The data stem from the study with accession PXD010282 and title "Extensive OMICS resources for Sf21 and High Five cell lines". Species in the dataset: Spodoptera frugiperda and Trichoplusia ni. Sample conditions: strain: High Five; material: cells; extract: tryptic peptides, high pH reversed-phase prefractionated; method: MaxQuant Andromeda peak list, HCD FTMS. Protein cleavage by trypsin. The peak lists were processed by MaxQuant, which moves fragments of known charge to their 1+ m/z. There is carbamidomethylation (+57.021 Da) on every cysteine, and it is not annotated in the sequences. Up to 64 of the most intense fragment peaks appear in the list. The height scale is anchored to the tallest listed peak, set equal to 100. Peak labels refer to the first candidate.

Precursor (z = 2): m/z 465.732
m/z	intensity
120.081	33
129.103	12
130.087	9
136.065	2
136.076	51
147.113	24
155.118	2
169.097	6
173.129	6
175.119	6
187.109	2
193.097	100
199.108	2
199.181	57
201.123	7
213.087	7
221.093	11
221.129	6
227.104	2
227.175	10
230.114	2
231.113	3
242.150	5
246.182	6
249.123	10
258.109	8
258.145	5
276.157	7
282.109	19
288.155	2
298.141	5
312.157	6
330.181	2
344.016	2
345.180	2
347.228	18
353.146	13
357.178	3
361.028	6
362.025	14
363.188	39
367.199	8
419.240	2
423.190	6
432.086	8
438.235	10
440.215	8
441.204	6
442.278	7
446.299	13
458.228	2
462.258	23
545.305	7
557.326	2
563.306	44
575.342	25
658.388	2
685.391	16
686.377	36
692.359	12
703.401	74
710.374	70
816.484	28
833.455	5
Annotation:
147.11  y1 +K
276.16  y2 +E
363.19  y3 +S
462.26  y4 +V
563.31  y5 +T
710.37  y6 +F
221.09  b2 +GY
129.10  y1-H2O
130.09  y1-NH3
258.15  y2-H2O
345.18  y3-H2O
692.36  y6-H2O
193.10  a2
169.10  int(VS-H2O)
173.13  int(TV-CO)
187.11  int(VS)
201.12  int(TV)
221.13  int(FT-CO)
231.11  int(FT-H2O)
249.12  int(FT)
288.16  int(TVS)
120.08  Imm-F
136.08  Imm-Y
Candidate: GYFTVSEK (very high, 99%)
Modified residues: none
Elemental formula: C43H63N9O14
Calculated mass: 929.4494 Da
Cleavages seen: 6 of 7
Neutral mass: 929.449 Da
Residues the ladder does not order: G1-Y2